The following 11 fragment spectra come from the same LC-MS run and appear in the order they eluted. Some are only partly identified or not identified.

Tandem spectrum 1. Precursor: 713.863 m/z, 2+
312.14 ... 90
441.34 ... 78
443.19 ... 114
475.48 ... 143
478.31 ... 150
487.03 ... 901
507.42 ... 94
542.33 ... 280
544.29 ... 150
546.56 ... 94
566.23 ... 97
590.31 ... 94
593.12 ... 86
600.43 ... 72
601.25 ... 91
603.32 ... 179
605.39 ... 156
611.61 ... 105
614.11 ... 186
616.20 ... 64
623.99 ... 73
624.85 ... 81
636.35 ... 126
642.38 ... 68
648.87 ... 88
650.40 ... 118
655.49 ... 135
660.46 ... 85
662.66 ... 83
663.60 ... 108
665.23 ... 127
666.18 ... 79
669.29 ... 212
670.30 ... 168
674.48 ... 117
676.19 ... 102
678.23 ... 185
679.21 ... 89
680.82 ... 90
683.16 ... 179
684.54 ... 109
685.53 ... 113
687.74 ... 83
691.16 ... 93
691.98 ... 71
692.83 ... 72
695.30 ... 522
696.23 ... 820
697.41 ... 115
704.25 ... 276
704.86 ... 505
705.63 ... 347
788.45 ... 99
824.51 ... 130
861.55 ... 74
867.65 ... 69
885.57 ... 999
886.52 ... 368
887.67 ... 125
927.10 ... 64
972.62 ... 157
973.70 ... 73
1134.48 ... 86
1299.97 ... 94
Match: [Gln->pyro-Glu]-QDIDSPNAGATVKK [99%]
PTMs: cyclisation to pyroglutamate on the N-terminus
Assigned peaks: y9 at 885.57, y10++ at 487.03, precursor-H2O++ at 704.86, y9 M+1 at 886.52, b5 at 542.33, y6 at 603.32, y10 at 972.62, y11++ at 544.29, y4 at 475.48, b8 at 824.51, y7 at 674.48, y8 at 788.45, y5 at 546.56, y12++ at 601.25, a3 at 312.14, b12-H2O at 1134.48, y10 M+1 at 973.70, y9-H2O at 867.65

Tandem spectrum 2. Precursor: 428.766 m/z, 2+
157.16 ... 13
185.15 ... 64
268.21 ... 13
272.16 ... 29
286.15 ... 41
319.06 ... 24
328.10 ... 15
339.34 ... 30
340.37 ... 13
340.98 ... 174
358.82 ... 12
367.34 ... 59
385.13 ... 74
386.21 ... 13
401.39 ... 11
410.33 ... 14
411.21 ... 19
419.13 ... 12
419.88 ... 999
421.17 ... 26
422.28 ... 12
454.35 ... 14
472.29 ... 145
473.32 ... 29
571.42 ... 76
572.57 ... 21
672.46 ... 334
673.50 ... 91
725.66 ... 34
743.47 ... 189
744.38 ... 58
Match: unknown

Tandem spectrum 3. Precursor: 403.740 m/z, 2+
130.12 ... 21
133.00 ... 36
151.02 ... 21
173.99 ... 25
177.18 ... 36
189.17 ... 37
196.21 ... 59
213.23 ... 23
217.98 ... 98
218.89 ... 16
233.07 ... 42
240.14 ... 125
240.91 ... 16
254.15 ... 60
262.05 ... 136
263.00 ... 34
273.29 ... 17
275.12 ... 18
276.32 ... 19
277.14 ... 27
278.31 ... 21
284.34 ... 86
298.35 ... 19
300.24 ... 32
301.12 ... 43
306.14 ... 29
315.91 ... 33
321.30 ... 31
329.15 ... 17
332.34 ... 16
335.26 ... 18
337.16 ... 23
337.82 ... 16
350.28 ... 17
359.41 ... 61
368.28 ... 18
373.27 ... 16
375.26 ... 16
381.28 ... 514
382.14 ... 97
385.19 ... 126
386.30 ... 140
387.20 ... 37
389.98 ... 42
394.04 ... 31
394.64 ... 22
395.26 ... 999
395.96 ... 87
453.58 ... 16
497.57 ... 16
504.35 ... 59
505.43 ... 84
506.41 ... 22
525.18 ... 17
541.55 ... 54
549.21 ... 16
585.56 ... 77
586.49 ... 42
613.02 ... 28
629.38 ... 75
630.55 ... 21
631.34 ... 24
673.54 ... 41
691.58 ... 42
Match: none found

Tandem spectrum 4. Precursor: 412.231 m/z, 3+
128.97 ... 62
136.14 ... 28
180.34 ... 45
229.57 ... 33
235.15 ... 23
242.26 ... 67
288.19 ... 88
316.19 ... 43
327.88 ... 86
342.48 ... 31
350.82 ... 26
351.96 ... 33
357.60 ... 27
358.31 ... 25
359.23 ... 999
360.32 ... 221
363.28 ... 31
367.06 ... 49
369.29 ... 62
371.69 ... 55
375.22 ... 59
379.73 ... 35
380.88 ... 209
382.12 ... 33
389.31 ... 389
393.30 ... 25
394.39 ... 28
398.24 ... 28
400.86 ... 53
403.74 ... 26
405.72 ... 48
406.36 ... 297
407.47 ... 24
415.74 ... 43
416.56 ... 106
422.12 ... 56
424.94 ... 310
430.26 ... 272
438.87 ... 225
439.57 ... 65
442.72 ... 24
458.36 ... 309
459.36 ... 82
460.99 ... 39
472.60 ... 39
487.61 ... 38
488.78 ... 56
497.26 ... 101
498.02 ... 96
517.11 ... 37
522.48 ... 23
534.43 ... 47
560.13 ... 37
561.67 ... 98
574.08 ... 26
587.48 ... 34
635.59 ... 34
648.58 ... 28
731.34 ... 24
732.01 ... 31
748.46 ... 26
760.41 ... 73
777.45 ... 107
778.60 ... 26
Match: no peptide assigned

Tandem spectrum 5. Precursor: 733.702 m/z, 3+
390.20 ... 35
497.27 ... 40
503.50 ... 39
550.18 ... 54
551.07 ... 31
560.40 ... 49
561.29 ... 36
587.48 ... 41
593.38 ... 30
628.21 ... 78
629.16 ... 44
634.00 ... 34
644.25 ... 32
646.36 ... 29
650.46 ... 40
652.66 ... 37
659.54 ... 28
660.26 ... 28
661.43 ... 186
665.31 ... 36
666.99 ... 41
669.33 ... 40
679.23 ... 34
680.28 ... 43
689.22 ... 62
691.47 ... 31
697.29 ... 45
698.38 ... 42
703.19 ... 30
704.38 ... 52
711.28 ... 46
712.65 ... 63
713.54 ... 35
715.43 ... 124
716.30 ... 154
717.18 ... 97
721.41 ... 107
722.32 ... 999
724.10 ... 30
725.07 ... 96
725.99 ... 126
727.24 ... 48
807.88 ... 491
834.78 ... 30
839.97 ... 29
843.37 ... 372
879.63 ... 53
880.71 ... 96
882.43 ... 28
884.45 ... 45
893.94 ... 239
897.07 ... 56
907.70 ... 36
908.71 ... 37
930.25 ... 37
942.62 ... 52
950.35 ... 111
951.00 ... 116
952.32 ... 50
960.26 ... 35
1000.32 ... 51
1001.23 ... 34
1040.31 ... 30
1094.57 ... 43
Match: EAVNTAYETTLQEGLKFER [99%]
PTMs: none; Taxon: Drosophila melanogaster
Assigned peaks: y13++ at 807.88, y14++ at 843.37, y15++ at 893.94, y11++ or b12++ at 661.43, y12++ or b13++ at 725.99, y16++ at 950.35, a7 at 721.41, y9++ at 560.40, b5-H2O at 497.27

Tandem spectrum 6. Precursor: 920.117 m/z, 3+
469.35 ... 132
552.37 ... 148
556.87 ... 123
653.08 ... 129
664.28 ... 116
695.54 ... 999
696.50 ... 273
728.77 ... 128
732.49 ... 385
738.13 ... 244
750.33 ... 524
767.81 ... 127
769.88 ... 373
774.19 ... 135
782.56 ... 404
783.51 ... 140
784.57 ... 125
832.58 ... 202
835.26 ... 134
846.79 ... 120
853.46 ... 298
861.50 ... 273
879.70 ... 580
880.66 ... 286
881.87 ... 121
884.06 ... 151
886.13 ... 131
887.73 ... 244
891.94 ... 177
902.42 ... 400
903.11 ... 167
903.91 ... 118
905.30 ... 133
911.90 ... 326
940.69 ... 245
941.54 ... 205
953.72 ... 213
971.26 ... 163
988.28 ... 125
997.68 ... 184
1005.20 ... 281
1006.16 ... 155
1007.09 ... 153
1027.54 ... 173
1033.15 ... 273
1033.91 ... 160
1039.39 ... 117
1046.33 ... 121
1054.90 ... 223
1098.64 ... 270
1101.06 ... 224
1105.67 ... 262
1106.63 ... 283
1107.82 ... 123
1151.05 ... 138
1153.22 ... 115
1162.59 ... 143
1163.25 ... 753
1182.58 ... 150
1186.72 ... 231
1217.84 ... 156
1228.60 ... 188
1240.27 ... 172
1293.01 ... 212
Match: NPVAGIVVEPIQSEGGDNEASPEFFR [90%]
PTMs: none
Assigned peaks: y5 at 695.54, b9 at 879.70, y6 at 782.56, b8-H2O at 732.49, y7 at 853.46, b9 M+1 at 880.66, y18++ at 1005.20, y5 M+1 at 696.50, y17++ at 940.69, y19++ at 1054.90, b19++ at 953.72, b25++ at 1293.01, b12 at 1217.84, b6 at 552.37, y6 M+1 at 783.51, y3 at 469.35, b13++ at 653.08

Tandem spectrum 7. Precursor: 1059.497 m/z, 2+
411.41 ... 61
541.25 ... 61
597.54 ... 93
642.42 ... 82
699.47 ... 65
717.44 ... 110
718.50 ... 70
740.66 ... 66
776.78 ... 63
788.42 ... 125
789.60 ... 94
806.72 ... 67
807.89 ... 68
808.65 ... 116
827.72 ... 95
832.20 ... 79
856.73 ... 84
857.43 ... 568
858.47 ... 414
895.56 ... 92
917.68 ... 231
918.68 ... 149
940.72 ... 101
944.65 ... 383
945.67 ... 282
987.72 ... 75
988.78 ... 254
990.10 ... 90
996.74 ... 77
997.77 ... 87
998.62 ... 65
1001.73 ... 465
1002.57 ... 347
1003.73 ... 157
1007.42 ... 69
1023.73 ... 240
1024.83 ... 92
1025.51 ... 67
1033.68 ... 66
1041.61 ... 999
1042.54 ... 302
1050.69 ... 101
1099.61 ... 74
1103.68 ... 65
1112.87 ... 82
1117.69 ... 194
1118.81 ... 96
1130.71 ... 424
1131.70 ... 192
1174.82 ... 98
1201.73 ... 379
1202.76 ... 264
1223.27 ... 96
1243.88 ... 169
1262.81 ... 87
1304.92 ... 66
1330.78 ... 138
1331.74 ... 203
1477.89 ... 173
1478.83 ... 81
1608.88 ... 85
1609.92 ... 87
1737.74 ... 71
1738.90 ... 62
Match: APIVEMFEAEGSPYYSTAR [99%]
PTMs: none; Taxon: Drosophila melanogaster
Assigned peaks: y7 at 857.43, y9 at 1001.73, y10 at 1130.71, y8 at 944.65, y11 at 1201.73, y9 M+1 at 1002.57, y8 M+1 at 945.67, y11 M+1 at 1202.76, b9 at 988.78, b8 at 917.68, b10 at 1117.69, y10 M+1 at 1131.70, y13 at 1477.89, b8 M+1 at 918.68, y12 at 1330.78, precursor-H2O++ at 1050.69, b11 at 1174.82, b10 M+1 at 1118.81, y5 at 597.54, y14 M+1 at 1609.92, y14 at 1608.88, y13 M+1 at 1478.83, b10-H2O at 1099.61

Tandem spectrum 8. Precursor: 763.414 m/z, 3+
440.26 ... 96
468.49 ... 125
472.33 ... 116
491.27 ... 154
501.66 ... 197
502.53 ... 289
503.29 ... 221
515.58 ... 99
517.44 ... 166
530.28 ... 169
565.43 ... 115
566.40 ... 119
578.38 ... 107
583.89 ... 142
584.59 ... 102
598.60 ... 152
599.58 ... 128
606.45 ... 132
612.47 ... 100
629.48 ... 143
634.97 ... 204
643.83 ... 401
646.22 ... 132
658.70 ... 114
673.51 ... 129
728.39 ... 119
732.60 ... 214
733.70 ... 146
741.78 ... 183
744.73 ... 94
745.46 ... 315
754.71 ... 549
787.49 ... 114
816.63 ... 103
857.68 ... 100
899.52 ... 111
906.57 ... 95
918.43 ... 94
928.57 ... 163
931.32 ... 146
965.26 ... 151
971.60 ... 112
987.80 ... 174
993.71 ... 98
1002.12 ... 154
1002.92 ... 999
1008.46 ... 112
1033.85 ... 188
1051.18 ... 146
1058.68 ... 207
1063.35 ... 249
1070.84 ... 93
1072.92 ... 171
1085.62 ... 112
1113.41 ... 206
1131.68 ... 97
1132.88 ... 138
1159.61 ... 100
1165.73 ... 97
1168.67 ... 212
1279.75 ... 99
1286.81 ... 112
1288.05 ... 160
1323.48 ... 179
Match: TLTGKTITLEVEPSDTIENVK [50%]
Assigned peaks: y9 at 1002.92, b12++ at 643.83, b10 at 1058.68, b10++ at 530.28, b18++ at 965.26, y10++ at 566.40, y14++ at 787.49, b12 at 1286.81, b8 at 816.63, b6-H2O or y5-H2O at 584.59, y10 at 1131.68

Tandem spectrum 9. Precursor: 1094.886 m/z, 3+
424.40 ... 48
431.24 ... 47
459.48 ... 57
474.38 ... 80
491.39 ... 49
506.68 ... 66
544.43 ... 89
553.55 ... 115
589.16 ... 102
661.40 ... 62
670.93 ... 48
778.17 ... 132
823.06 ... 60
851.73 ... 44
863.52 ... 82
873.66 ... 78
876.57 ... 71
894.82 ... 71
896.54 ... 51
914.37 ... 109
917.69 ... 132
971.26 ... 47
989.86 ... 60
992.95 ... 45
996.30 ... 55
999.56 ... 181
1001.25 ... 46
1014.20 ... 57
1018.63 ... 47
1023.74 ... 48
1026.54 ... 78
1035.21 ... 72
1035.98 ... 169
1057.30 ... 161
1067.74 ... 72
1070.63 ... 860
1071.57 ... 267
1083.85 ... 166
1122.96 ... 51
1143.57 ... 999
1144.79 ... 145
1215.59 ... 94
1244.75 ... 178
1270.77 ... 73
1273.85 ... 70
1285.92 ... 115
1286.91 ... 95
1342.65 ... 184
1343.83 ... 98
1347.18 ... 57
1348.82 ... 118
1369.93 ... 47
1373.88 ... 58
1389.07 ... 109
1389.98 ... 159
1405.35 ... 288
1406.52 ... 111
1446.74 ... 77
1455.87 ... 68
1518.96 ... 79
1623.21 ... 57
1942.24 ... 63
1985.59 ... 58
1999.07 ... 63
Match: VGYAQEDSPKAEIPSVVGIGAAPETNLDPETK [90%]
PTMs: none; Taxon: Drosophila melanogaster
Assigned peaks: y10 at 1143.57, b22++ at 1070.63, b28++ at 1405.35, y13 at 1342.65, b20++ at 999.56, b15-H2O++ at 778.17, y8 at 917.69, y12 at 1285.92, b18++ at 914.37, y5 at 589.16, y13 M+1 at 1343.83, y12 M+1 at 1286.91, y4 at 474.38, y28++ at 1446.74, b21++ at 1035.21, y14 at 1455.87, y27-H2O++ at 1373.88, y8++ at 459.48, a5 at 491.39, b19++ at 971.26

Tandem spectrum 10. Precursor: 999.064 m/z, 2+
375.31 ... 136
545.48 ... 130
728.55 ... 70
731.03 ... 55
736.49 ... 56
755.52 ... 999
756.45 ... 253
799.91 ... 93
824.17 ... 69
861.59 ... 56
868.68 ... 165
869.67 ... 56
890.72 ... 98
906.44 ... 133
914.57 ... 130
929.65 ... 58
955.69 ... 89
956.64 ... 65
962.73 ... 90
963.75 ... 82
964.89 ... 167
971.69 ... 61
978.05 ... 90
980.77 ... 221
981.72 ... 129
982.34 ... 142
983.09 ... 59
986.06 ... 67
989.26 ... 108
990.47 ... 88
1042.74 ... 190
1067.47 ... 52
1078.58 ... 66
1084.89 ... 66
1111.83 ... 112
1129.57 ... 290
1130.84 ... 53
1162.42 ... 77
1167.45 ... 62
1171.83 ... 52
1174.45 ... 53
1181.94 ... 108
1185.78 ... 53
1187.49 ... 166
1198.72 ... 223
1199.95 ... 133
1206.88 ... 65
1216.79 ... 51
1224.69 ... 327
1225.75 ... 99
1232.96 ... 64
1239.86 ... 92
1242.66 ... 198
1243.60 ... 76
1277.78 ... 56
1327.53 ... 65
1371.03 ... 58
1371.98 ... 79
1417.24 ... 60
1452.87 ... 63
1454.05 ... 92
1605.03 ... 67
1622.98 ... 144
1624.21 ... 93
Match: DLIIATTADQSLPIGIEVK [99%]
PTMs: none; Taxon: Drosophila melanogaster
Assigned peaks: y7 at 755.52, b12-H2O at 1224.69, b11 at 1129.57, y7 M+1 at 756.45, y11 at 1198.72, b12 at 1242.66, b10 at 1042.74, y8 at 868.68, b16 at 1622.98, y3 at 375.31, b9 at 914.57, y5 at 545.48, y9 at 955.69, b12 M+1 at 1243.60, b7 at 728.55, b16-H2O at 1605.03, y9 M+1 at 956.64, b14 at 1452.87, y14++ at 736.49, y8 M+1 at 869.67

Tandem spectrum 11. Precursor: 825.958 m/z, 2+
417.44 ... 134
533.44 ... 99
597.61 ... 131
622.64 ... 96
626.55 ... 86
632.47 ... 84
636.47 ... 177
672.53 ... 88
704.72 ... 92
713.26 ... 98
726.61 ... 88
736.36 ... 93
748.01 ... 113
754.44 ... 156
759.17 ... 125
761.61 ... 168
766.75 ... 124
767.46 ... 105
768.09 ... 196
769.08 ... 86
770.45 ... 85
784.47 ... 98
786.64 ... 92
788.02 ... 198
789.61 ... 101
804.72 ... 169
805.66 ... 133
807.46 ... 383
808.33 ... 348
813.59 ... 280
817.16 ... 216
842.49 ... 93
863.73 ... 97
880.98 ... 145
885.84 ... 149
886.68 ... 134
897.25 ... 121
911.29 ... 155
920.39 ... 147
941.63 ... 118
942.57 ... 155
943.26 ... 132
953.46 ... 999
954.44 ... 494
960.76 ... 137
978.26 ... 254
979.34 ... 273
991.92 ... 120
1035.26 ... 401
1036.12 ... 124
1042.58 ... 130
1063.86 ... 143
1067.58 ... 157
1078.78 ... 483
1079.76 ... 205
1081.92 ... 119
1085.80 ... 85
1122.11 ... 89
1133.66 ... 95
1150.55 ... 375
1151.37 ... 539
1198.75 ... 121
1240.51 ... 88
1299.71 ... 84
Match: none found

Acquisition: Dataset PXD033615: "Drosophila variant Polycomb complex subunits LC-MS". The sample derives from Drosophila melanogaster. Formaldehyde-crosslinked nuclear extracts from 12-24 h embryos; tandem IgG and streptavidin affinity purification of tagged baits; on-bead trypsin digestion; C18 StageTip desalting; LC-MS/MS on Orbitrap Velos Pro, Elite or Exploris 480. Sample conditions: material: embryo nuclear extract; time: 12 to 24 h embryos; treatment: bait Ez and jing (split-tag); genotype: split-tag transgenic line; method: split-tag affinity purification. Enzyme: trypsin. Precursor fragmentation: CID. Fragment tolerance: 0.5 m/z.